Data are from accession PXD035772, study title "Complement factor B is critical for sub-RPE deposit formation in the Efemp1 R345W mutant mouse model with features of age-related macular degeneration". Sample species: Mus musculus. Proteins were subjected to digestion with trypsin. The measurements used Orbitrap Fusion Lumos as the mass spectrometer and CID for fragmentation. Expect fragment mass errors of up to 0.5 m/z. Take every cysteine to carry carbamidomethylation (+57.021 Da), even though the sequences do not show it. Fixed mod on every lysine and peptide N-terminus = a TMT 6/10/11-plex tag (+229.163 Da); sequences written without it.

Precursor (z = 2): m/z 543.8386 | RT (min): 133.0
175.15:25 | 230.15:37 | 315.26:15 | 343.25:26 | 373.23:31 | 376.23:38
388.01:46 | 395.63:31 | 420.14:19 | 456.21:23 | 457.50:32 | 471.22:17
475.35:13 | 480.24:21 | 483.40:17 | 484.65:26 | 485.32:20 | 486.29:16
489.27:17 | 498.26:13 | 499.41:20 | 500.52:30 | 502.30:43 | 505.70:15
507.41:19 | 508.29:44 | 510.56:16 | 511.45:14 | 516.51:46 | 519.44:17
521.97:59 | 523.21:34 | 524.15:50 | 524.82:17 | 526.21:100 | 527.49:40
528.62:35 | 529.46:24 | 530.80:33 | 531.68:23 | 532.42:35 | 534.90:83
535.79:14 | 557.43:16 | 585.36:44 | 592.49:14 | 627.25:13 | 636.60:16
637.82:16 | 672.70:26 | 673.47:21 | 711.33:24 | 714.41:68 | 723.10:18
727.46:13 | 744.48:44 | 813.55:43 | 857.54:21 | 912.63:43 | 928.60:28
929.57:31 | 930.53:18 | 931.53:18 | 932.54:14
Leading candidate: ILEEVVR
Probability: 99%
PTMs: only the fixed ones
Formula: C46[13C]4H88N11[15N]O14
Monoisotopic mass: 1085.6647 Da
Mass error: -1.9 ppm
Share of listed intensity explained: 27%
Measured neutral mass: 1085.663 Da
Order taken from the database: none
Assigned peaks: 175.15 = y1; 315.26 = a1; 343.25 = b1; 373.23 = y3; 456.21 = b2; 502.30 = y4; 534.90 = p-H2O^2+; 557.43 = a3; 585.36 = b3; 714.41 = b4; 744.48 = y6; 813.55 = b5; 912.63 = b6